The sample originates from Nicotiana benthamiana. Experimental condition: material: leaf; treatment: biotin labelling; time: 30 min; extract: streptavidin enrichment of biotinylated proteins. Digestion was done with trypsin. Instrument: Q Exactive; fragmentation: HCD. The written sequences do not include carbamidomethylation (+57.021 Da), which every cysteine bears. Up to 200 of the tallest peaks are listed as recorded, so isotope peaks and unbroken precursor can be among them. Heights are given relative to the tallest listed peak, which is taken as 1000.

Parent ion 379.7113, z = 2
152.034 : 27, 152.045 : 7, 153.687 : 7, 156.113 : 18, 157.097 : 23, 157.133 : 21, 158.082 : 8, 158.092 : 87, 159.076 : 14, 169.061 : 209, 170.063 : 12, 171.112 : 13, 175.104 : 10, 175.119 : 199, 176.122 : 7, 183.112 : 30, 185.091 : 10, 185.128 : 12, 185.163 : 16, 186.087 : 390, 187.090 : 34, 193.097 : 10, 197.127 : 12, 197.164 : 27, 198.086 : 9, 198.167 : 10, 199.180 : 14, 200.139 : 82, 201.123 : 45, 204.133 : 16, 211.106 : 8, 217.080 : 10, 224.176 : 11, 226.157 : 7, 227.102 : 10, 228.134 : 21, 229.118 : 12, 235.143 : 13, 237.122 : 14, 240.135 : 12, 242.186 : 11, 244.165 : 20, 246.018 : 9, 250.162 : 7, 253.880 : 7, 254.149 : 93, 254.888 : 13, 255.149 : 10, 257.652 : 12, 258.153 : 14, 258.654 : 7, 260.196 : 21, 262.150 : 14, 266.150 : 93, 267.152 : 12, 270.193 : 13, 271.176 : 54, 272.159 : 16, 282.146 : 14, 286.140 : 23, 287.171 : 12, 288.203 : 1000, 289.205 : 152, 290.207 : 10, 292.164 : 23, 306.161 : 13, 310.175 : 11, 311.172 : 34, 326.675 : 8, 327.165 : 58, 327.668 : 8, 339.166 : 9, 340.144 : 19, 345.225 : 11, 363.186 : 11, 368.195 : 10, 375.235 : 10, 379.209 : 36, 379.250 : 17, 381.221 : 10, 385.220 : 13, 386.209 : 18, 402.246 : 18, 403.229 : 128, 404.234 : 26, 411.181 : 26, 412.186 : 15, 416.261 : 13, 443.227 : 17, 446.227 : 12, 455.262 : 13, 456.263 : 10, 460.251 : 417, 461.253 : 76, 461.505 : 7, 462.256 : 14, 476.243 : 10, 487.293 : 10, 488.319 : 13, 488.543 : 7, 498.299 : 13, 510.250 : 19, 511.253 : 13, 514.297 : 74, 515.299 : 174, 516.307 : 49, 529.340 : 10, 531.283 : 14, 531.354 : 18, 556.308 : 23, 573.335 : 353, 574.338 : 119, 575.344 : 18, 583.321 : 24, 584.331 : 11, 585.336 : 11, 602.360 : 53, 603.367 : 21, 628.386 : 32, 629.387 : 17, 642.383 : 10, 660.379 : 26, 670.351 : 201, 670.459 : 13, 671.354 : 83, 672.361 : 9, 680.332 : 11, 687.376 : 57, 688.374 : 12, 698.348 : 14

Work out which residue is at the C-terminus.
Arginine [R].

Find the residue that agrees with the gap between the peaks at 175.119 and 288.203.
Between the peaks lies a gap of 113.084, matching leucine or isoleucine (L/I), for which the residue mass is 113.084.

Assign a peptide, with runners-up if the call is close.
ANLGDLR
Confidence: confident
Lower-ranked matches: none found

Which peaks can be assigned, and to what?
| m/z | ion |
|---|---|
| 175.119 | y1+ |
| 288.203 | y2+ |
| 403.229 | y3+ |
| 460.251 | y4+ |
| 573.335 | y5+ |
| 287.171 | y5++ |
| 687.376 | y6+ |
| 186.087 | b2+ |
| 270.193 | y2-H2O+ |
| 385.220 | y3-H2O+ |
| 443.227 | y4-NH3+ |
| 556.308 | y5-NH3+ |
| 670.351 | y6-NH3+ |
| 169.061 | b2-NH3+ |
| 282.146 | b3-NH3+ |
| 339.166 | b4-NH3+ |
| 158.092 | a2+ |
| 271.176 | a3+ |
| 171.112 | internal LG |
| 200.139 | internal NL-CO |
| 201.123 | internal DL-CO |
| 228.134 | internal NL |
| 229.118 | internal DL |
| 286.140 | internal LGD |
| 170.063 | b2-NH3+ iso1 |
| 176.122 | y1+ iso1 |
| 187.090 | b2+ iso1 |
| 289.205 | y2+ iso1 |
| 290.207 | y2+ iso2 |
| 404.234 | y3+ iso1 |
| 461.253 | y4+ iso1 |
| 462.256 | y4+ iso2 |
| 574.338 | y5+ iso1 |
| 575.344 | y5+ iso2 |
| 671.354 | y6-NH3+ iso1 |
| 672.361 | y6-NH3+ iso2 |
| 688.374 | y6+ iso1 |

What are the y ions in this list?
y1, y2, y3, y4, y5 and y6.

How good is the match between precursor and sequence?
Theoretical m/z = 379.7114, thus error = -0.3 ppm.

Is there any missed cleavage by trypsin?
None were missed.